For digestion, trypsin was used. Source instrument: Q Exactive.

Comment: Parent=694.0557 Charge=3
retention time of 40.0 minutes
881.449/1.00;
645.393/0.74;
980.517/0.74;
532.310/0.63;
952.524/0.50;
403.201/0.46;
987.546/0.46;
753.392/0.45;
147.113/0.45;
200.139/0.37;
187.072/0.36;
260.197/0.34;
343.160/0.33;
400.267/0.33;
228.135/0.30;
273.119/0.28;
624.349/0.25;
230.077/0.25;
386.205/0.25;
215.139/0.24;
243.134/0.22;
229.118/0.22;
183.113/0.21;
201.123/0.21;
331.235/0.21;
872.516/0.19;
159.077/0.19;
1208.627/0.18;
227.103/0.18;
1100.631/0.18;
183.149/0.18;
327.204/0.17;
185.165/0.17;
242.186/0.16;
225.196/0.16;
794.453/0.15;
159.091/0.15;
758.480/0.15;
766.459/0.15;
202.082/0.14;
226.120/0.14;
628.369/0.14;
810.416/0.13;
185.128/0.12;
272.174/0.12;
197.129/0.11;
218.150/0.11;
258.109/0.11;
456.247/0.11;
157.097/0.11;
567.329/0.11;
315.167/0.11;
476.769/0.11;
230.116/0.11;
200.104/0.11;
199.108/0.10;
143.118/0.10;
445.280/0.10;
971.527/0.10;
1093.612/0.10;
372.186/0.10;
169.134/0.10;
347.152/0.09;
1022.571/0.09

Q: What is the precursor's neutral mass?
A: Take the m/z, subtract 1.00728, multiply what remains by 3, and you get 2079.145 Da.

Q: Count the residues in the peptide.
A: 19 residues in total.

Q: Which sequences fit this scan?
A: ADAPRIEQVIDNLLSNALK, near certain, 99%

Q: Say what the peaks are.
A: 147.113 -> y1, 159.077 -> a2, 183.113 -> internal LS-H2O, 185.128 -> internal AL, 187.072 -> b2, 200.139 -> internal QV-CO, 201.123 -> internal LS, 202.082 -> internal SN, 215.139 -> internal IE-CO, 228.135 -> internal QV, 229.118 -> internal ID, 230.077 -> internal DN, 230.116 -> a3, 242.186 -> y2-H2O, 243.134 -> internal IE, 258.109 -> b3, 260.197 -> y2, 273.119 -> internal SNA, 315.167 -> internal LSN, 331.235 -> y3, 343.160 -> internal IDN, 386.205 -> internal LSNA, 445.280 -> y4, 456.247 -> internal QVID, 532.310 -> y5, 624.349 -> b6, 628.369 -> y6-NH3, 645.393 -> y6, 753.392 -> b7, 758.480 -> y7, 872.516 -> y8, 881.449 -> b8, 952.524 -> a9, 980.517 -> b9, 987.546 -> y9, 1093.612 -> b10, 1100.631 -> y10, 1208.627 -> b11